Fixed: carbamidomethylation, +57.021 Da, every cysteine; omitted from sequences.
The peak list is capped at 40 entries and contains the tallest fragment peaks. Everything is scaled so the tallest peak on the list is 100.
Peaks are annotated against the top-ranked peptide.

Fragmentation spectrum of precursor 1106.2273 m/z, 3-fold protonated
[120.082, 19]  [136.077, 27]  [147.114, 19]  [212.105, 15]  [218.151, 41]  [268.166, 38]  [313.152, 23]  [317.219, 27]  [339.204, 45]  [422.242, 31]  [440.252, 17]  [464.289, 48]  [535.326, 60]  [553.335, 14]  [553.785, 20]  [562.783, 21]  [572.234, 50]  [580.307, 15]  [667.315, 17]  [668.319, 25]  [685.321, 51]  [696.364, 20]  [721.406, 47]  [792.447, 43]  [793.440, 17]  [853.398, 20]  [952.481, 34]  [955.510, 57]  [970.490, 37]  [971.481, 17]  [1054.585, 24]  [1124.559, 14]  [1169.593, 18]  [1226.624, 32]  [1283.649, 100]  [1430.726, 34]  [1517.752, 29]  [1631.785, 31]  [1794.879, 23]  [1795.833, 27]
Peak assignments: Imm-F (120.08), Imm-Y (136.08), y1 (147.11), y2 (218.15), y5^2 (268.17), int(PSQ) (313.15), y3 (317.22), int(PLQ) (339.20), int(PLQT) (440.25), y4 (464.29), y5 (535.33), int(PLQTL) (553.34), int(PSQSGD) (572.23), b6-H2O (580.31), b7-NH3 (668.32), y6 (721.41), y7 (792.45), b10-H2O (952.48), y8 (955.51), b10 (970.49), y9 (1054.59), y10 (1169.59), y11 (1226.62), y12 (1283.65), y13 (1430.73), y14 (1517.75), y15 (1631.79), y16 (1794.88)
Likeliest peptide: VSVPSQSGDLPLQTLYNSFGGDVYAWAFVAK
Probability: 99%
PTMs: none
Formula: C154H226N36O46
Error: +4.5 ppm
Bond coverage: 17 of 30
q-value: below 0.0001
Protein match: F17A17.37 protein (ATHA2-1, Q9SFB1)
Protein's organism: Arabidopsis thaliana
Precursor neutral mass: 3315.660 Da
Residues the ladder does not order: V1-L10, P11-L15

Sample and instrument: The sample comes from Arabidopsis thaliana. Conditions of this sample: strain: Col-0; genotype: wild type; material: seedlings (cotyledons); treatment: lincomycin; time: 6 days after sowing; extract: soluble protein fraction. Proteins were digested with trypsin. The mass spectrometer was Q Exactive.